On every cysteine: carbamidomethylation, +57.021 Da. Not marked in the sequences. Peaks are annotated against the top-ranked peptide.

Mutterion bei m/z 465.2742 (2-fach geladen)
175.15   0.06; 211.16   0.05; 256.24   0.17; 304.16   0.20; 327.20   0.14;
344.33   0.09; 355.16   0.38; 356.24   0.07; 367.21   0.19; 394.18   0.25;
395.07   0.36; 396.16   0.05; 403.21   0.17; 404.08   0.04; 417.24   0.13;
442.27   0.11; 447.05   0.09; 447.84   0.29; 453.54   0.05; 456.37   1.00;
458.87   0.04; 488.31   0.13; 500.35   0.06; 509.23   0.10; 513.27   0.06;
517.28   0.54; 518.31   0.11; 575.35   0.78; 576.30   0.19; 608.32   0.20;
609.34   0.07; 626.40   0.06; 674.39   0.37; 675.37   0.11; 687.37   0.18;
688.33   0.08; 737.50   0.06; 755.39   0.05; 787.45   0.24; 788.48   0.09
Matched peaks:
175.15  y1+
304.16  y2+
417.24  y3+
488.31  y4+
575.35  y5+
674.39  y6+
787.45  y7+
394.18  y7++
256.24  b3+
355.16  b4+
442.27  b5+
513.27  b6+
626.40  b7+
755.39  b8+
608.32  b7-H2O+
737.50  b8-H2O+
327.20  a4+
456.37  p-H2O++
356.24  b4+ iso1
576.30  y5+ iso1
609.34  b7-H2O+ iso1
675.37  y6+ iso1
788.48  y7+ iso1
Likeliest peptide: AALVSAIER
Estimated probability: 99%
Formula: C40H72N12O13 | Calculated mass: 928.5342 Da | Error: -0.4 ppm | Bonds covered: 7 of 8 | Observed mass: 928.534 Da

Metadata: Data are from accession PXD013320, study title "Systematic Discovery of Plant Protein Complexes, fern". The sample derives from Ceratopteris richardii. Recorded for this sample: run type: fraction series; material: frond extract; extract: native extract, size exclusion chromatography. Peptides were generated by digestion with trypsin. Instrument = Orbitrap Fusion. Fragment m/z values are accurate only to about 0.5.